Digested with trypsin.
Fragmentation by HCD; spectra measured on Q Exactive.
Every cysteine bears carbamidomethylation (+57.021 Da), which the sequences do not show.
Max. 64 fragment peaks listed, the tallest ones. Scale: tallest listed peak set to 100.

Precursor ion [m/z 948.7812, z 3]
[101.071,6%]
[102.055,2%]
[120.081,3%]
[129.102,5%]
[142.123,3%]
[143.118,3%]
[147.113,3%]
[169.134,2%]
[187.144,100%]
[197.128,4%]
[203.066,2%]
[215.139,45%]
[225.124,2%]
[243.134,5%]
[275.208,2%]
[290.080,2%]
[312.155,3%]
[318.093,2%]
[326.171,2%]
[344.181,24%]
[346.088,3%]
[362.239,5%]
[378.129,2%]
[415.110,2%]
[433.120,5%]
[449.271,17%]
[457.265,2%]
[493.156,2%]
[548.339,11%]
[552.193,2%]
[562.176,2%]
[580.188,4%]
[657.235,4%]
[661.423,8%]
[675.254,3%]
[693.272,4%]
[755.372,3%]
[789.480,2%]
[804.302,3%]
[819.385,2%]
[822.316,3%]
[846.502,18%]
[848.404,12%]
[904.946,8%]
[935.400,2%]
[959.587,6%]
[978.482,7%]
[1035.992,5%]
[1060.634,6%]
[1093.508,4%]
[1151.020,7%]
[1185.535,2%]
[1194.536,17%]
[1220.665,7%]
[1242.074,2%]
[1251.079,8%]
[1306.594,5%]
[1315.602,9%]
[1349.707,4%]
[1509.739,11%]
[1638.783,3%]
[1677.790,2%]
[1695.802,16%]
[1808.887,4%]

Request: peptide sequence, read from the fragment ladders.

Converting the precursor at m/z 948.7812 (3+) to neutral mass gives 2843.322 Da.

The y-ion series, read from the C-terminus, with a start of 19.018 (water plus a proton):
y1 147.113: +128.095 = K
y2 275.208: +128.095 = K
y3 362.239: +87.031 = S
y4 449.271: +87.032 = S
y5 548.339: +99.068 = V
y6 661.423: +113.084 = L/I
y7 789.480: +128.057 = Q
y8 846.502: +57.022 = G
y9 959.587: +113.085 = L/I
y10 1060.634: +101.047 = T
y11 1220.665: +160.031 = C(+57.02)
y12 1349.707: +129.042 = E
y13 1509.739: +160.032 = C(+57.02)
y14 1638.783: +129.044 = E
y15 1695.802: +57.019 = G
y16 1808.887: +113.085 = L/I
What remains between the final y ion and the whole peptide (MH+)? 1035.44 = a stretch that the mass alone does not identify

b-ion ladder, read starting at the N-terminus, from a single proton (1.007):
b2 215.139: +214.132 = a gap that may be L/I + T (this step gives no order)
b3 344.181: +129.042 = E
b4 457.265: +113.084 = L/I

Across the two ladders, b 457.265 to the complement of y 1808.887: 579.18 = a stretch that the mass alone does not identify

From these steps alone: [gap 214.132]EL[gap 579.18]LGECECTLGQLVSSKK. Read L as L or I.

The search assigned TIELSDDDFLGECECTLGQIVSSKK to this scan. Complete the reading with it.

TI weighs 214.132, for the gap of 214.132.
SDDDF weighs 579.181, for the gap of 579.18.
Total: 2843.320 Da calculated, 2843.322 Da from the precursor.

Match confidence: very high
Assignments:
  187.144 a2
  215.139 b2
  344.181 b3
  846.502 y8
  1194.536 y21 2+
  449.271 y4
  1695.802 y15
  848.404 y15 2+
  548.339 y5
  1509.739 y13
  1315.602 y23 2+
  904.946 y16 2+
  1251.079 y22 2+
  661.423 y6
  1220.665 y11
  978.482 y17 2+
  1151.020 y20 2+
  1060.634 y10
  101.071 Imm-Q
  959.587 y9
  433.120 int SDDD
  243.134 int IE
  1306.594 y23-H2O 2+
  129.102 y1-H2O
  362.239 y3
  1035.992 y18 2+
  1349.707 y12
  1093.508 y19 2+
  197.128 b2-H2O
  1808.887 y16
  120.081 Imm-F
  1638.783 y14
  147.113 y1
  346.088 int DDD
  755.372 y13 2+
  457.265 b4
  1185.535 y21-H2O 2+
  789.480 y7
  318.093 int SDD
  275.208 y2
  225.124 int IE-H2O
  493.156 int DDDF
  1242.074 y22-H2O 2+
  378.129 int DDF
  102.055 Imm-E
  1677.790 y15-H2O
  203.066 int SD
  326.171 b3-H2O
  290.080 int EC